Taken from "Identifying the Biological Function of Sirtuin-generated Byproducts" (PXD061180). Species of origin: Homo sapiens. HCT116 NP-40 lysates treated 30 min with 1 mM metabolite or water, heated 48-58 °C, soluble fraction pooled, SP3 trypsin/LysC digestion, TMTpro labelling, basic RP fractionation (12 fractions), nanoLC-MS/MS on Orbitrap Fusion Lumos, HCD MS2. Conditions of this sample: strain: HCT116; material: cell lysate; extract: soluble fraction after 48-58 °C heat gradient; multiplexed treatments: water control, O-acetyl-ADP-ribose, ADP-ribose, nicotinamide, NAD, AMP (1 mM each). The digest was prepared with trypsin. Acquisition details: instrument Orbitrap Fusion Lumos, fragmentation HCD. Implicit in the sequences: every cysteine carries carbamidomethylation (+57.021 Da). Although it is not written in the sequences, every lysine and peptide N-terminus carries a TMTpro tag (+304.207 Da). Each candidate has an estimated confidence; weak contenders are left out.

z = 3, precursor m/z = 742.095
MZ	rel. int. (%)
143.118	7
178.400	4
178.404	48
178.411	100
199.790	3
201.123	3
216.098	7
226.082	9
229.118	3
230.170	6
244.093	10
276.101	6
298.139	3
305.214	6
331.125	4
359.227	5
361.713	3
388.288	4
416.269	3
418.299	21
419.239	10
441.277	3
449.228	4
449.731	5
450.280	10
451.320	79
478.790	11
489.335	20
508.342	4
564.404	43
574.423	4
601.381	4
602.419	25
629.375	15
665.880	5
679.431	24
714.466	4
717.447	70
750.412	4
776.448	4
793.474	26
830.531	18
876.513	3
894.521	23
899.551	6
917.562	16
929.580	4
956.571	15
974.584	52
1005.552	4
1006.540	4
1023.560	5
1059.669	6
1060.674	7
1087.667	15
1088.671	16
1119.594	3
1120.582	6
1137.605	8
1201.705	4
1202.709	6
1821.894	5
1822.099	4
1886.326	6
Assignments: y1 at 451.320, y2 at 564.404, y3 at 679.431, y4 at 793.474, y5 at 894.521, y6 at 1023.560, y7 at 1137.605, b1 at 418.299, b2 at 489.335, b3 at 602.419, b4 at 717.447, b5 at 830.531, b6 at 917.562, b7 at 974.584, b8 at 1087.667, b9 at 1201.705, y4-NH3 at 776.448, y5-H2O at 876.513, y6-H2O at 1005.552, y6-NH3 at 1006.540, y7-H2O at 1119.594, y7-NH3 at 1120.582, b6-H2O at 899.551, b7-H2O at 956.571, a3 at 574.423, a8 at 1059.669, internal-LS at 201.123, internal-TN at 216.098, internal-NE-H2O at 226.082, internal-ID at 229.118, internal-NE at 244.093, internal-TND at 331.125, intact tag at 305.214, a8 isotope at 1060.674, b8 isotope at 1088.671
Interpretation: IAIDLSGINETNDLK [99%]
Modified residues: only the fixed ones; Chemical formula: C85[13C]14H168N20[15N]4O32; Cleavages seen: 14 of 14; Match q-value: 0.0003; Organism: Homo sapiens; Precursor neutral mass: 2223.263 Da; Cleavage: one end was not made by the enzyme; Order taken from the database: none